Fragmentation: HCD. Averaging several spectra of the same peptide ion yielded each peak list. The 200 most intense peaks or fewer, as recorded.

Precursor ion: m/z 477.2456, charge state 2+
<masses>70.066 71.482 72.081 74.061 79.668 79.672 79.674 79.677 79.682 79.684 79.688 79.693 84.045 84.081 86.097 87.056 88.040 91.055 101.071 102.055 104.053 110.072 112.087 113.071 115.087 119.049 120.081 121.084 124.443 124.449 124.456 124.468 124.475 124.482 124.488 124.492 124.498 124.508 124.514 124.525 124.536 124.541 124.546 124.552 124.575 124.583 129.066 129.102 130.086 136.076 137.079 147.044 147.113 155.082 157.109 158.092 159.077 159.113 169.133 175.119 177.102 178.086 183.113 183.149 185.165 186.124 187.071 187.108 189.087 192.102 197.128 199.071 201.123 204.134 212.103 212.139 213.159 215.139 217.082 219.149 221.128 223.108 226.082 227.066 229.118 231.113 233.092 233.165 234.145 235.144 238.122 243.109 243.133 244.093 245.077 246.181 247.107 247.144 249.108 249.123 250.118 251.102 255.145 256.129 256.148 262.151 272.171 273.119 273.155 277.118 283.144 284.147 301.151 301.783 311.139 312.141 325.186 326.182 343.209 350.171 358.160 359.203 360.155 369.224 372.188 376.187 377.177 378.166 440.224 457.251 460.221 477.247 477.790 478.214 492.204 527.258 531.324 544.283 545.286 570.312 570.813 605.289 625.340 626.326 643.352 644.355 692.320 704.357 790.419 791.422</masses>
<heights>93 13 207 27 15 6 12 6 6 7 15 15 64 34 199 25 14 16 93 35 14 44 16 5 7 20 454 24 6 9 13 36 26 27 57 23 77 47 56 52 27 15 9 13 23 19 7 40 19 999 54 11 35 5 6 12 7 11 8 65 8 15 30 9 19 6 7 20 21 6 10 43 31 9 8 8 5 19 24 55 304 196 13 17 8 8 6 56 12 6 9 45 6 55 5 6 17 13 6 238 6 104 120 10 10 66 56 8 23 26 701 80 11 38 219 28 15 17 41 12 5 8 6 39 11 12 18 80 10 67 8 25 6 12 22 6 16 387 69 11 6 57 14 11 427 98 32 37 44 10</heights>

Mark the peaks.
175.119 (y1) | 272.171 (y2) | 343.209 (y3) | 457.251 (y4) | 544.283 (y5) | 643.352 (y6) | 790.419 (y7) | 311.139 (b2) | 157.109 (y1-H2O) | 158.092 (y1-NH3) | 255.145 (y2-NH3) | 326.182 (y3-NH3) | 440.224 (y4-NH3) | 527.258 (y5-NH3) | 625.340 (y6-H2O) | 626.326 (y6-NH3) | 283.144 (a2) | 477.247 (precursor 2+) | 159.113 (internal VS-CO) | 187.108 (internal VS) | 219.149 (internal FV-CO) | 247.144 (internal FV) | 273.119 (internal SNA) | 301.151 (internal VSN) | 372.188 (internal VSNA) | 70.066 (imm(P)) | 72.081 (imm(V)) | 87.056 (imm(N)) | 112.087 (imm(R-NH3)) | 120.081 (imm(F)) | 136.076 (imm(Y)) | 121.084 (imm(F) M+1) | 137.079 (imm(Y) M+1) | 256.148 (y2-NH3 M+1) | 284.147 (a2 M+1) | 312.141 (b2 M+1) | 545.286 (y5 M+1) | 644.355 (y6 M+1) | 791.422 (y7 M+1)

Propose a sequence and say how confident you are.
YFVSNAPR
Estimated confidence: almost certain

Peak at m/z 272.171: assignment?
m/z 272.171 is due to y2, that is, the last 2 residues (PR), charge 1+.

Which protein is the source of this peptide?
Cell shape-determining protein MreC (mreC, P16926), residues 50 to 57.

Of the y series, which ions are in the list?
y1, y2, y3, y4, y5, y6 and y7.

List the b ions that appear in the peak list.
b2.